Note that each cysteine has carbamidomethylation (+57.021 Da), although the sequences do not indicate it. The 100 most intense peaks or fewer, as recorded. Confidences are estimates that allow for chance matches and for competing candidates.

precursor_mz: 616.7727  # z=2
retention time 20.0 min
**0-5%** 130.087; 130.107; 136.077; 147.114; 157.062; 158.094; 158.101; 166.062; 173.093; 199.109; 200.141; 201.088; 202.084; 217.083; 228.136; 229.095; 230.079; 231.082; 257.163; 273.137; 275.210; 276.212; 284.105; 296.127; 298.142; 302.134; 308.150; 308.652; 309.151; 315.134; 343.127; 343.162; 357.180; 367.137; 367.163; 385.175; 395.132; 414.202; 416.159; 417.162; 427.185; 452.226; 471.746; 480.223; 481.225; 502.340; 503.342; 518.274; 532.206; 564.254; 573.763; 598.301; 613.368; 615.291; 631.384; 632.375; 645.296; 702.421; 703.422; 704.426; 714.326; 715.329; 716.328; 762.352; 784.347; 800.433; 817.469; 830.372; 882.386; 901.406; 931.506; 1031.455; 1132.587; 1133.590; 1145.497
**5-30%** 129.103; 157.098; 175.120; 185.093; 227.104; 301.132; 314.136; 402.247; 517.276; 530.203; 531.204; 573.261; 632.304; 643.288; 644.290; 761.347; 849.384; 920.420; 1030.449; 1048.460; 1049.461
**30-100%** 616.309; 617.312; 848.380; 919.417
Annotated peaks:
175.120 y1 +R
402.247 y3 +LN
517.276 y4 +D
632.304 y5 +D
761.347 y6 +E
848.380 y7 +S
919.417 y8 +A
1048.460 y9 +E
573.261 y10++ +P
185.093 b2 +SP
314.136 b3 +E
385.175 b4 +A
158.094 y1-NH3
830.372 y7-H2O
901.406 y8-H2O
1030.449 y9-H2O
564.254 y10-H2O++
296.127 b3-H2O
367.163 b4-H2O
157.098 a2
357.180 a4
173.093 int. EA-CO
199.109 int. PE-CO
200.141 int. LN-CO
201.088 int. EA
217.083 int. SE
227.104 int. PE
228.136 int. LN
298.142 int. PEA
343.162 int. DLN
417.162 int. EASE
158.101 a2 isotope
518.274 y4 isotope
573.763 y10++ isotope
762.352 y6 isotope
849.384 y7 isotope
920.420 y8 isotope
1031.455 y9-H2O isotope
1049.461 y9 isotope
Top hit: SPEASEDDLNR
Match confidence: 99%
Modified residues: none
Formula: C48H77N15O23
Theoretical neutral mass: 1231.5317 Da
Intensity explained: 48%
Cleavages seen: 9 of 10
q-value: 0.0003
Neutral mass: 1231.531 Da
Residues the ladder does not order: L9-N10

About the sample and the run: Proteolysis: trypsin. Which instrument and fragmentation? Orbitrap Exploris 480 and HCD.